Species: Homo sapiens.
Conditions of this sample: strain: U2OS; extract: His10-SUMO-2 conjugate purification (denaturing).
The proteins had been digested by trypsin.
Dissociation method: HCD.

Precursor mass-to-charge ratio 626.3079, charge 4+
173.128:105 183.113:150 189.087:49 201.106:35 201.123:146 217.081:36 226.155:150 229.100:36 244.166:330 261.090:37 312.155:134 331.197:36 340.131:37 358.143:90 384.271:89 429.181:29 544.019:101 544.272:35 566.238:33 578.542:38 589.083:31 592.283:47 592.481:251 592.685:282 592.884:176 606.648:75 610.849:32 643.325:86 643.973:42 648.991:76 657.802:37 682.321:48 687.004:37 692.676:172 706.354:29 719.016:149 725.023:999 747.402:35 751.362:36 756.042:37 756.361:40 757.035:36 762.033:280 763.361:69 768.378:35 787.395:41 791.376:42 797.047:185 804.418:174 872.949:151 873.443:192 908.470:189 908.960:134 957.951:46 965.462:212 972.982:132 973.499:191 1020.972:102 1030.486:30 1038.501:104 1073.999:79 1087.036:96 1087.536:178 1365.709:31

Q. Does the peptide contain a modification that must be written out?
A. No modification to report.

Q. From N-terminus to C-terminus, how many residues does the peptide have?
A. The peptide is 22 residues long.

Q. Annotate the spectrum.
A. 725.023 y19+++, 244.166 y2, 873.443 y15++ iso1, 908.470 y16++, 797.047 y21+++, 1087.536 y19++ iso1, 804.418 y14++, 692.676 y18+++, 872.949 y15++, 183.113 b2-H2O, 226.155 y2-H2O, 201.123 b2, 312.155 b3-H2O, 972.982 y17++, 173.128 a2, 1038.501 y18++, 544.019 y19++++, 1087.036 y19++, 358.143 internal EPM, 648.991 y17+++, 189.087 internal SE-CO, 261.090 internal ME, 340.131 internal EPM-H2O, 217.081 internal SE, 229.100 internal PM, 201.106 internal PM-CO, 747.402 y13++, 544.272 y19++++ iso1, 566.238 internal PMEAH, 610.849 y10++, 1030.486 b18++, 429.181 internal PMEA

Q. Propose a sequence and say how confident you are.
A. ISEPMEAHNEGSNLERHQAKPK
P(correct): 99%
Runners-up: none